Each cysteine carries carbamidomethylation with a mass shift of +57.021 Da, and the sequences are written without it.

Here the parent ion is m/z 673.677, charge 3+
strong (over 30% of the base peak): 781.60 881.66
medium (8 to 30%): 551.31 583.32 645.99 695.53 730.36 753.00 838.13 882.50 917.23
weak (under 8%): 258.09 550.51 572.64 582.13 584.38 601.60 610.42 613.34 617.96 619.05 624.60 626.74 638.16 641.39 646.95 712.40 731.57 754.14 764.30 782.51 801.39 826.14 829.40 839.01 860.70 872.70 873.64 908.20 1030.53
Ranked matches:
1. WASLGDVFINDAFGTLHR	secure
Modified residues: none; Elemental formula: C93H135N25O26; Theoretical neutral mass: 2018.0010 Da; Explained intensity: 66%; Cleavages seen: 11 of 17; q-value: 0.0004; Taxon: Mesomycoplasma hyopneumoniae; Precursor neutral mass: 2018.009 Da; Order not shown by the fragments: F8-I9, N10-D11, G14-R18
Marked peaks: b2 (258.09); y5 (583.32); y5 isotope (584.38); y11^2+ (645.99); y12^2+ (695.53); y6 (730.36); y13^2+ (753.00); y14^2+ (781.60); y7 (801.39); y15^2+ (838.13); y16^2+ (881.66); y17^2+ (917.23); y9 (1030.53)

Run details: Organisms in this study: Mesomycoplasma hyopneumoniae 232 and Mycoplasma feriruminatoris. Conditions of this sample: strain: 232; material: cells; medium: Hayflick medium without glucose with 0.5% sodium pyruvate; time: 48 h growth. Digest: trypsin. Fragmentation was carried out by CID, with LTQ Orbitrap Velos as the instrument. Fragment tolerance: 0.5 m/z.